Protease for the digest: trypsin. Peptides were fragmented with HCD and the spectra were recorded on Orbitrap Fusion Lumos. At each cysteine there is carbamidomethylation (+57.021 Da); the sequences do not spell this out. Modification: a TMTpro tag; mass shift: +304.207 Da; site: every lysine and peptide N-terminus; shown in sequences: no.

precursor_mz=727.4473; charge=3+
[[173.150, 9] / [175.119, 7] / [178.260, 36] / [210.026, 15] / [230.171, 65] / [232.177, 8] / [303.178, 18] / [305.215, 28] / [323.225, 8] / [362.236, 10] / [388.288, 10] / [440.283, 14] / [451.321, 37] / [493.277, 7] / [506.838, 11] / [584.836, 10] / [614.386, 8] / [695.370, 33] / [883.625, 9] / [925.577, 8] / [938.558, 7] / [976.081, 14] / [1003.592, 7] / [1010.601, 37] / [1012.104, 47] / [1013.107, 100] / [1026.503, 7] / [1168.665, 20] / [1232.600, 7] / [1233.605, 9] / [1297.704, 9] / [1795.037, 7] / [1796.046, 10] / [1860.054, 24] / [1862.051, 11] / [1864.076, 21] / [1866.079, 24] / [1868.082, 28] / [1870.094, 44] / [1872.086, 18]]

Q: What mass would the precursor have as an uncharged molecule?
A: It is 2179.320 Da, since (m/z − 1.00728) × 3 gives that value.

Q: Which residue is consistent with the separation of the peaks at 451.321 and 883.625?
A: The spacing of 432.304 matches lysine (K) with a TMTpro tag, whose residue mass is 432.302.

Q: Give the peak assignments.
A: 305.22 is whole tag, 362.24 is b1, 451.32 is y1, 493.28 is b2, 506.84 is y3++, 584.84 is b5++, 883.63 is y2, 925.58 is b3, 1168.67 is b5, 1297.70 is b6

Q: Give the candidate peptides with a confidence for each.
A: GMKQDEKK
Conf.: very high, 99%
Close rivals: none close

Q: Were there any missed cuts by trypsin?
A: n = 2; after K3 and K7.